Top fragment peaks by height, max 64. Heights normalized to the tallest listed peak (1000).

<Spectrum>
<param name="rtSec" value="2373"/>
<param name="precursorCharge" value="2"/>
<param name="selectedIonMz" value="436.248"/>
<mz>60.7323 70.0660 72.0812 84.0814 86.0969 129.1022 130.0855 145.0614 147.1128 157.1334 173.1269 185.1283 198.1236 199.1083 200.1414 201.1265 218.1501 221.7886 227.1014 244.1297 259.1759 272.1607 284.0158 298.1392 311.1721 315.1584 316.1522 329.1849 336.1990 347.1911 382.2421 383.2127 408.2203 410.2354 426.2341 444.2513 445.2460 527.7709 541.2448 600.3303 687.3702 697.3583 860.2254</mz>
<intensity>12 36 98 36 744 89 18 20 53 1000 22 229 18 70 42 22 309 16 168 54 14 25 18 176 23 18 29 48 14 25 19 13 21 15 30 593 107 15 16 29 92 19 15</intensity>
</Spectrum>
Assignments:
147.1128	y1
218.1501	y2
347.1911	y3
444.2513	y4
600.3303	y6
687.3702	y7
185.1283	b2
272.1607	b3
329.1849	b4
129.1022	y1-H2O
130.0855	y1-NH3
200.1414	y2-H2O
201.1265	y2-NH3
426.2341	y4-H2O
311.1721	b4-H2O
410.2354	b5-H2O
157.1334	a2
145.0614	int SG
199.1083	int PE-CO
227.1014	int PE
244.1297	int SGV
298.1392	int PEA
70.0660	imm(P)
72.0812	imm(V)
84.0814	imm(K-NH3)
86.0969	imm(L/I)
Best match: ALSGVPEAK, 99%
Modified residues: none
Elemental formula: C38H66N10O13
Matched intensity: 91%
Backbone bonds with an ion: 7 of 8
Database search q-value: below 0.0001
Organism: Streptococcus pneumoniae
Order not fixed by the main ion series: A1-L2

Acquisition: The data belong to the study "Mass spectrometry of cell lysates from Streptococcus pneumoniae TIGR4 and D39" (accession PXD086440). Species in the dataset: Streptococcus pneumoniae TIGR4 and Streptococcus pneumoniae D39. Filtered lysates separated on Superdex 75 SEC; fractions 4-5 concentrated (10 kDa cutoff), run on 12% SDS-PAGE, Coomassie-stained bands excised and trypsin-digested; LC-MS/MS on Q Exactive HF. Proteolysis was carried out with trypsin. The mass spectrometer used for acquisition was Q Exactive HF.